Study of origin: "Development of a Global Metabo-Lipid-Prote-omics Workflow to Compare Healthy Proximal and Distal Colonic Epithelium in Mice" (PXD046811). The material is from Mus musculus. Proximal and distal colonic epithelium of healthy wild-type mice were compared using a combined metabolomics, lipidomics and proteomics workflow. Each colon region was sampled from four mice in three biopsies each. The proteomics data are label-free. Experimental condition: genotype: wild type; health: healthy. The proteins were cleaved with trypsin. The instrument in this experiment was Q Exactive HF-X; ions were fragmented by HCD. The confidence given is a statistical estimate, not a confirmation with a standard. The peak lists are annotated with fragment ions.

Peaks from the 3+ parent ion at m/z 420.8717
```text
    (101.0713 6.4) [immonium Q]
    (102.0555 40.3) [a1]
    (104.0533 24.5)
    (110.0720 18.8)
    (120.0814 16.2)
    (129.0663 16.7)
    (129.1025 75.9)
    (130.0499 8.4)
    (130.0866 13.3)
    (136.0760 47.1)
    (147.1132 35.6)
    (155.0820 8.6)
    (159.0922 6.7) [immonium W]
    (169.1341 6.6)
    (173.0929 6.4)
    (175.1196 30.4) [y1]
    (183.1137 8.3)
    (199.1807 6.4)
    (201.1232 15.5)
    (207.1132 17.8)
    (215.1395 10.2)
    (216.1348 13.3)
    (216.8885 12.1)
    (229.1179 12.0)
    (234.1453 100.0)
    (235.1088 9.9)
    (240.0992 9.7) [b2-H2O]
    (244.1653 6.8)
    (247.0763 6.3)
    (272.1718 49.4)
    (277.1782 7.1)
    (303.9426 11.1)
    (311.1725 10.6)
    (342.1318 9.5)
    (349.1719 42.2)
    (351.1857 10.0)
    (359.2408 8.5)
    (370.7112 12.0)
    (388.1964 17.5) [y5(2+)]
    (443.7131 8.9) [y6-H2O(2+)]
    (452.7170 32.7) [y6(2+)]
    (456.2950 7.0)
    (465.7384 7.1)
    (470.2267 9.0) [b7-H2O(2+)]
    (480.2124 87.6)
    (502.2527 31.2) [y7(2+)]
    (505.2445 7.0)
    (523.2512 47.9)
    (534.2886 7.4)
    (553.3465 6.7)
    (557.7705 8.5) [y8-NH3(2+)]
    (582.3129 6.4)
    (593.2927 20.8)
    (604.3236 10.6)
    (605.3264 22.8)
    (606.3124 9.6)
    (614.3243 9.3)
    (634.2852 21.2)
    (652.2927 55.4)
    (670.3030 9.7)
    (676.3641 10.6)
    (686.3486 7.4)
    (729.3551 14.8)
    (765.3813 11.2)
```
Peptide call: EQVEWERER
How sure: 0.95
Other contenders: -
Chemical formula: C53H81N17O19; Error: +3.0 ppm; Bond coverage: 4 of 8; Protein: Protein enabled homolog (Enah, Q03173); Taxon: Mus musculus; Precursor neutral mass: 1259.593 Da; Residues whose order the peaks leave open: E1-Q2, W5-E8